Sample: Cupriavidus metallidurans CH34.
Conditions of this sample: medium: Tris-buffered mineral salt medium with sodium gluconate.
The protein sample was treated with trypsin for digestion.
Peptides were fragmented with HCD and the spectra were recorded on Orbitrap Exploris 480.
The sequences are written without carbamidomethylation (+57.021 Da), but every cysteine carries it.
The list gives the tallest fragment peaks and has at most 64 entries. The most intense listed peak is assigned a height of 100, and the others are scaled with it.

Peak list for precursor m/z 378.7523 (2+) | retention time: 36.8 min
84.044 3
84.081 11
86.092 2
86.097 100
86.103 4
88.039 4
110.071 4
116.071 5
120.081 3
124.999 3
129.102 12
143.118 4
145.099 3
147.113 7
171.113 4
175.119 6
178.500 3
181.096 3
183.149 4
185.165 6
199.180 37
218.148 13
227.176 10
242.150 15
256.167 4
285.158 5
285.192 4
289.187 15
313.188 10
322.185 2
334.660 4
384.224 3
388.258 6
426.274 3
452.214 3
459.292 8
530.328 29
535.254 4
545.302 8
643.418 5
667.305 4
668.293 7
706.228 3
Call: LLAAVAAK, probability 99%
Modified residues: none
Elemental formula: C35H65N9O9
Calculated mass: 755.4905 Da
Intensity explained: 74%
Cleavages seen: 7 of 7
Protein: Large ribosomal subunit protein uL10 (rplJ, Q1LI18)
Protein positions: 152-159
Species: Cupriavidus metallidurans
Residues the ladder does not order: none
Fragment annotation:
84.044 3 ?
84.081 11 immonium K-NH3
86.092 2 ?
86.097 100 immonium L/I
86.103 4 ?
88.039 4 ?
110.071 4 ?
116.071 5 ?
120.081 3 ?
124.999 3 ?
129.102 12 y1-H2O+
143.118 4 AV-CO internal
145.099 3 ?
147.113 7 y1+
171.113 4 AV internal
175.119 6 ?
178.500 3 ?
181.096 3 ?
183.149 4 ?
185.165 6 ?
199.180 37 a2+
218.148 13 y2+
227.176 10 b2+
242.150 15 AAV internal
256.167 4 LAA internal
285.158 5 ?
285.192 4 ?
289.187 15 y3+
313.188 10 AAVA internal
322.185 2 ?
334.660 4 ?
384.224 3 ?
388.258 6 y4+
426.274 3 ?
452.214 3 ?
459.292 8 y5+
530.328 29 y6+
535.254 4 ?
545.302 8 ?
643.418 5 y7+
667.305 4 ?
668.293 7 ?
706.228 3 ?